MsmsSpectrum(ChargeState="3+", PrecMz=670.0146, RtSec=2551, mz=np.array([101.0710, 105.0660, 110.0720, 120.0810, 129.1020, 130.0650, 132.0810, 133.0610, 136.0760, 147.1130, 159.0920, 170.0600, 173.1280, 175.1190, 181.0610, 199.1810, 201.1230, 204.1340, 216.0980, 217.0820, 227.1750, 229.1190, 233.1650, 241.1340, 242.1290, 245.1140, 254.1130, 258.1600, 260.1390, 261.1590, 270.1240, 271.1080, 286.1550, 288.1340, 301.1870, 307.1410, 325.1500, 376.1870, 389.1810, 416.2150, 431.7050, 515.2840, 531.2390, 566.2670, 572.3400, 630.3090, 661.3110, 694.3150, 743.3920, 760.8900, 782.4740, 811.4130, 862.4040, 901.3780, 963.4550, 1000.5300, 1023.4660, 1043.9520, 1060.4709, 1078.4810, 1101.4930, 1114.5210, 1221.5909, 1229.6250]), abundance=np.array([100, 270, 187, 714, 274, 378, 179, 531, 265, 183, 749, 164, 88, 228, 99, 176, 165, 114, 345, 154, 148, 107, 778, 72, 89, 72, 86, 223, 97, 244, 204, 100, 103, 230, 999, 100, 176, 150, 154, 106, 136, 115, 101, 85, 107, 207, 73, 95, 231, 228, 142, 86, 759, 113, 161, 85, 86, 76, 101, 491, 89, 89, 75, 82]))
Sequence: WTVTPGHSAAGTVIDVDPGK
Reliability: high
Alternatives: none found
Modified residues: none
Molecular formula: C89H138N24O29
Theoretical neutral mass: 2007.0062 Da
Precursor error: +7.9 ppm
Intensity explained: 31%
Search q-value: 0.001
Protein match: Probable transcriptional regulatory protein (Possibly ArsR-family) (Rv0576, O53773)
Position in protein: 148-167
Taxon: Mycobacterium tuberculosis
Neutral mass: 2007.022 Da
Order not shown by the fragments: W1-T2, P5-A10, G11-V13
Matched peaks: 147.1130 is y1, 204.1340 is y2, 301.1870 is y3, 416.2150 is y4, 515.2840 is y5, 630.3090 is y6, 743.3920 is y7, 1000.5300 is y10, 760.8900 is y16++, 811.4130 is y17++, 288.1340 is b2, 129.1020 is y1-H2O, 307.1410 is y6-NH3++, 270.1240 is b2-H2O, 260.1390 is a2, 110.0720 is Imm-H, 159.0920 is Imm-W
Probable co-eluting peptide: FLDTPAEQFDR (2+), giving 175.1190 is y1, 261.1590 is b2, 376.1870 is b3, 694.3150 is y5, 862.4040 is y7, 963.4550 is y8, 1078.4810 is y9

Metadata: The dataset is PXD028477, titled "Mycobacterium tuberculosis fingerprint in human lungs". Species listed for the study: Homo sapiens and Mycobacterium tuberculosis H37Rv. Proof-of-concept study testing whether pulmonary tuberculosis can be diagnosed from exhaled breath condensate (EBC) by detecting Mycobacterium tuberculosis lipids, lipoarabinomannan and proteins. Label-free proteomics compared individual EBCs from smear-positive adult TB patients and culture- or smear-positive children with healthy adults, healthy children and adults with bacterial pneumonia, and followed some children during anti-TB treatment. Recorded for this sample: material: exhaled breath condensate; extract: total protein, trypsin digest. Cleavage enzyme: trypsin. These spectra were measured on Q Exactive HF-X.